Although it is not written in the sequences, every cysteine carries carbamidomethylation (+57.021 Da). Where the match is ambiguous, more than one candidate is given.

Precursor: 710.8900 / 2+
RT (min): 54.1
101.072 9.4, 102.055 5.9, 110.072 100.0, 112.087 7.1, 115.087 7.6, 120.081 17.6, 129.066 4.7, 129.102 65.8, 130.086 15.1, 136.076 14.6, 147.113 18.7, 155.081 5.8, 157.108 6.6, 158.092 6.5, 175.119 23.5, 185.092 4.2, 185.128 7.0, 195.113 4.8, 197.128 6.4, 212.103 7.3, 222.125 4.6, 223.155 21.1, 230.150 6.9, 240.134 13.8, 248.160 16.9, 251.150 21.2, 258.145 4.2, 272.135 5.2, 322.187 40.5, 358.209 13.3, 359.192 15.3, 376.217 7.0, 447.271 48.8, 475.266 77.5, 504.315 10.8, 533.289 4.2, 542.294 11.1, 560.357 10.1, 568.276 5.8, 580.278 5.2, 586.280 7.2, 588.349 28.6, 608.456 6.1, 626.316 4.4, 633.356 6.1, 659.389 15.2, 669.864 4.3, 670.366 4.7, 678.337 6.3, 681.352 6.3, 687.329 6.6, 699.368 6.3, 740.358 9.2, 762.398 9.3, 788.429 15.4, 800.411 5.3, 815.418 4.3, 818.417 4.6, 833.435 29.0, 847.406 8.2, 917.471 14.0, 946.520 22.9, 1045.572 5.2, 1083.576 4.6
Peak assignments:
ion	m/z
y1+	147.113
y2+	248.160
y3+	376.217
y4+	504.315
y5+	633.356
y6+	762.398
y7+	833.435
y8+	946.520
y9+	1083.576
y9++	542.294
b4+	475.266
b5+	588.349
b6+	659.389
b7+	788.429
b8+	917.471
b9+	1045.572
y1-H2O+	129.102
y1-NH3+	130.086
y2-H2O+	230.150
y3-H2O+	358.209
y3-NH3+	359.192
y7-H2O+	815.418
y9-H2O++	533.289
a2+	197.128
a4+	447.271
a5+	560.357
internal LA	185.128
internal LH-CO	223.155
internal EK-H2O	240.134
internal LH	251.150
internal EK	258.145
internal HLA	322.187
immonium Q	101.072
immonium E	102.055
immonium H	110.072
Potential peptides:
* [-17.0265]-QLLHLAEEKQTK 0.90
Mods: cyclisation to pyroglutamate on the N-terminus
Molecular formula: C63H105N17O20
Theoretical neutral mass: 1419.7722 Da
Share of listed intensity explained: 77%
Bonds covered: 9 of 11
Source protein: Vigilin (HDLBP, Q00341)
Organism: Homo sapiens
Order taken from the database: Q1-L3

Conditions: Organism(s): Homo sapiens. Sample conditions: material: fibroblast cells; treatment: interleukin 1-beta; extract: nuclear protein fraction; method: data-dependent LC-MS/MS, Q Exactive, label-free. The protein sample was treated with trypsin for digestion. Fragmentation was carried out by HCD.